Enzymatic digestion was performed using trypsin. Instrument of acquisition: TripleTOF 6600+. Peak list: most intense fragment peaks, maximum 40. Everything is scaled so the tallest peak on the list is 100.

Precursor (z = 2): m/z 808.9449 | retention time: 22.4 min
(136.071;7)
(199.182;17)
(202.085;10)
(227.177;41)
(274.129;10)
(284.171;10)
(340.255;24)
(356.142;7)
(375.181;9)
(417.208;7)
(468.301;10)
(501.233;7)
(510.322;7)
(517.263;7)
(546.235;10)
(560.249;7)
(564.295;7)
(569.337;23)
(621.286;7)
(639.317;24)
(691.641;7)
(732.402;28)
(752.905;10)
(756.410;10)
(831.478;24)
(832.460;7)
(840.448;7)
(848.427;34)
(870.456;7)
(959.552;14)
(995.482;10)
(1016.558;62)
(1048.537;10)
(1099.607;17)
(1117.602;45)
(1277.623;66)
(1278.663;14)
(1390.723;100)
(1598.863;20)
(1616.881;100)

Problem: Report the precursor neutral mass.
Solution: 1615.875 Da, from (m/z − 1.00728) × 2.

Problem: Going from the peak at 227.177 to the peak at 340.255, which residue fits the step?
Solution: The spacing of 113.078 matches leucine or isoleucine (L/I), whose residue mass is 113.084.

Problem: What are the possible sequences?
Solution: LIIC(cam)TGQVYTALHK
Estimated confidence: 0.99

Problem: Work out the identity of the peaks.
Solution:
mz,ion
1616.881,parent
1390.723,y12
1277.623,y11
1016.558,y9
1117.602,y10
227.177,b2
732.402,y6
340.255,b3
639.317,y11^2
831.478,y7
569.337,y5
199.182,a2
1099.607,y10-18
284.171,y2
468.301,y4
1048.537,b9